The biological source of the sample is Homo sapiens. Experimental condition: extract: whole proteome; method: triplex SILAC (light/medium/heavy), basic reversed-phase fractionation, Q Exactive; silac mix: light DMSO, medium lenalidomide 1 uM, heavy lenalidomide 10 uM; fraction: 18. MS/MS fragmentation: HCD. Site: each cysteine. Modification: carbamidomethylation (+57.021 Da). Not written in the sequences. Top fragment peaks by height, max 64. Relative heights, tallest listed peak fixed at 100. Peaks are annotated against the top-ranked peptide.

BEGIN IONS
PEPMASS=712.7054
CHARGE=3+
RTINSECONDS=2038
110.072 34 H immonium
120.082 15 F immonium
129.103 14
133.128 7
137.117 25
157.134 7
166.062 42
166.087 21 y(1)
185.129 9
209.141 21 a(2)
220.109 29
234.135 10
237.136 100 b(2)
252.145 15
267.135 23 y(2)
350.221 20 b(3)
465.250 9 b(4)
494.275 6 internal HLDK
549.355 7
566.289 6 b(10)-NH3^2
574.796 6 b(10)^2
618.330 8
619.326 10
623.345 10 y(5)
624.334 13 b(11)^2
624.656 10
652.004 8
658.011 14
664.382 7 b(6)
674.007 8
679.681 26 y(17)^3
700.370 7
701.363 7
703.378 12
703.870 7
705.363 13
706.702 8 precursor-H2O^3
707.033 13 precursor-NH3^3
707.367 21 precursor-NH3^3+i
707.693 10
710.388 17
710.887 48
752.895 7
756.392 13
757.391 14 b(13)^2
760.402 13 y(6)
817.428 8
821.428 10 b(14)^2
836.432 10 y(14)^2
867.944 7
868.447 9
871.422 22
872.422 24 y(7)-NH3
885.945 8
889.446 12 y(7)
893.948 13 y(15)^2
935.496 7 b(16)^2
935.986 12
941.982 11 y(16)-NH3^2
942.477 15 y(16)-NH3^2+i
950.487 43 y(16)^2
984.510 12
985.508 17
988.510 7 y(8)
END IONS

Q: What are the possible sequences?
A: VHLDKAQQNNVEHKVETF [very high, 99%]